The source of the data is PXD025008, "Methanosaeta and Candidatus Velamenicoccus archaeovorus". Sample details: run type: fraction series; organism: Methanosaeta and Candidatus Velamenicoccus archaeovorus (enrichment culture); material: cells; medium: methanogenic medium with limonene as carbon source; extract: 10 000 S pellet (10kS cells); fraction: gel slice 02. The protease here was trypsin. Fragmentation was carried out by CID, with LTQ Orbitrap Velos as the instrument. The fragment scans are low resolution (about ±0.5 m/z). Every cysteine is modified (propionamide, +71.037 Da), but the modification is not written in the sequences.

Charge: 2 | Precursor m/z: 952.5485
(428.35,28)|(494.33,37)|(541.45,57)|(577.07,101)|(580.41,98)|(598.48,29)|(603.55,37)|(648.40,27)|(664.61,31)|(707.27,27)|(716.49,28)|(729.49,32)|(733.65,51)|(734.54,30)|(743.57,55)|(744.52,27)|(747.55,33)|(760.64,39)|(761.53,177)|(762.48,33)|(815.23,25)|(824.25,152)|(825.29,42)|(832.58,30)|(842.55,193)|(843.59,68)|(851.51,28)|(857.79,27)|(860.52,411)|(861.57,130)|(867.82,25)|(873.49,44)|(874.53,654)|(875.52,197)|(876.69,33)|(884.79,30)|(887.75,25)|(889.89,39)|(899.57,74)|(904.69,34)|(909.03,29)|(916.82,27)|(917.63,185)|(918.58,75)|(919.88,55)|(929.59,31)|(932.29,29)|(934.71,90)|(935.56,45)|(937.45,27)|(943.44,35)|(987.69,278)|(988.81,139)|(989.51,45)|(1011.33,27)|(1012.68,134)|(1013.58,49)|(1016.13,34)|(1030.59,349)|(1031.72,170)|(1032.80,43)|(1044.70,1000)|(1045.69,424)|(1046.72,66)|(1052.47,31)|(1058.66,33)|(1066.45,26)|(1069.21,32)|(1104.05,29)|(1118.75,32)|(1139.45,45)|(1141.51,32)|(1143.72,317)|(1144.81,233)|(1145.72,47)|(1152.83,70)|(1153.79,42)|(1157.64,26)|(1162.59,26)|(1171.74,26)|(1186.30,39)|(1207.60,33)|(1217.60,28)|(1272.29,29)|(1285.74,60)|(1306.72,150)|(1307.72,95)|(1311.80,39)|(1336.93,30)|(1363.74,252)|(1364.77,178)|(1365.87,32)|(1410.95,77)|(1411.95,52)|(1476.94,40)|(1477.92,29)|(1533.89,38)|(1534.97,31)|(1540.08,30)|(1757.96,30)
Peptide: SAVIGLGYVGLPLAVEFAK (almost certain, 99%)
Modified residues: none | Calculated monoisotopic mass: 1903.0819 Da | Precursor error: +0.3 ppm | Stretches of unproven order: S1-V3, P12-A14, F17-A18
Fragment annotation:
b(5)	428.35
y(4)	494.33
b(6)	541.45
b(7)-H2O	580.41
b(7)	598.48
b(8)-H2O	743.57
b(8)-H2O isotope	744.52
b(8)	761.53
b(8) isotope	762.48
y(16)++	824.25
b(9)-H2O	842.55
b(9)-H2O isotope	843.59
b(9)	860.52
b(9) isotope	861.57
y(8)	874.53
y(8) isotope	875.52
b(10)-H2O	899.57
b(10)	917.63
b(10) isotope	918.58
y(9)	987.69
y(9) isotope	988.81
b(11)-H2O	1012.68
b(11)-H2O isotope	1013.58
b(11)	1030.59
b(11) isotope	1031.72
y(10)	1044.70
y(10) isotope	1045.69
y(11)	1143.72
y(11) isotope	1144.81
y(12)	1306.72
y(12) isotope	1307.72
b(14)	1311.80
y(13)	1363.74
y(13) isotope	1364.77
b(15)	1410.95
b(15) isotope	1411.95
y(14)	1476.94
y(14) isotope	1477.92
y(15)	1533.89
y(15) isotope	1534.97
b(16)	1540.08
b(18)	1757.96